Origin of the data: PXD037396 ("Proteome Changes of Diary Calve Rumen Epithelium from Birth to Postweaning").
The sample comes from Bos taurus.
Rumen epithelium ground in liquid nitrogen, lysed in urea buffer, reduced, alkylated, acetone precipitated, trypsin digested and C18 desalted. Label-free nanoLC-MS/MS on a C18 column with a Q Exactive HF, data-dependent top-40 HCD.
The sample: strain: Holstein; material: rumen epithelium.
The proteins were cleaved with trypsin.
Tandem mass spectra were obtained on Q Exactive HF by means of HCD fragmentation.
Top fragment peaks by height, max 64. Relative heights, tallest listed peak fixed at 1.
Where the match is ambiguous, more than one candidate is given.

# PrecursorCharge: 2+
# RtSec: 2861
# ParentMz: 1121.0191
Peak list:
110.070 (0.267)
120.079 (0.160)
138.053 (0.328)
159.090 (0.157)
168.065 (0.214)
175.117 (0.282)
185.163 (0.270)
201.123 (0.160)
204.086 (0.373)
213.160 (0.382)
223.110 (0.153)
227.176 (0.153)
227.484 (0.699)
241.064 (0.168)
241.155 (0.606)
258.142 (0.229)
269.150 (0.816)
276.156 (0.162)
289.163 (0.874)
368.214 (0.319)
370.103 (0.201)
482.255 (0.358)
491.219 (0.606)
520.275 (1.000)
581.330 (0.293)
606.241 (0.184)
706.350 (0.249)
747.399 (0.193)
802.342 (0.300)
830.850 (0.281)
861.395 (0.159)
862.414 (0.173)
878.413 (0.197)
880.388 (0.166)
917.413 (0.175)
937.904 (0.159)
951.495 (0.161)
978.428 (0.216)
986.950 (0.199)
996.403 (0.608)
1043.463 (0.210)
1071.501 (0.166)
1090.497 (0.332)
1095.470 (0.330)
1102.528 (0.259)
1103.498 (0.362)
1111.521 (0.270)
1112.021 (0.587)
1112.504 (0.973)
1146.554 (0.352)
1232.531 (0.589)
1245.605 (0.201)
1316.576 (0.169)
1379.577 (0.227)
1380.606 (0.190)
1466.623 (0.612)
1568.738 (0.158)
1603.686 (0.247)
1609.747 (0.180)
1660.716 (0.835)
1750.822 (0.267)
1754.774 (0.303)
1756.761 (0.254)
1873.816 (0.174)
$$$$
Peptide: (+26.02)-EIVNVGHSFHVNFEDSDNR [85%]
PTMs: an acetaldehyde adduct on the N-terminus | Calculated mass: 2240.0247 Da | Intensity explained: 59% | Cleavages seen: 14 of 18 | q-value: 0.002 | Neutral mass: 2240.024 Da | Stretches of unproven order: E1-I2, N12-E14, S16-D17
Peak annotations:
p-17^2: 1112.504
y2: 289.163
y14: 1660.716
b2: 269.150
y12: 1466.623
y8: 996.403
y4: 491.219
a2: 241.155
y10: 1232.531
p-18^2: 1112.021
internal-IV: 213.160
b4: 482.255
b10: 1146.554
y9: 1095.470
b3: 368.214
y13^2: 802.342
b5: 581.330
y1: 175.117
y14^2: 830.850
internal-IV-28: 185.163
b15: 1750.822
imm H: 110.070
y13: 1603.686
y11: 1379.577
y17-17^2: 978.428
y17^2: 986.950
y5: 606.241
y16: 1873.816
y15^2: 880.388
imm F: 120.079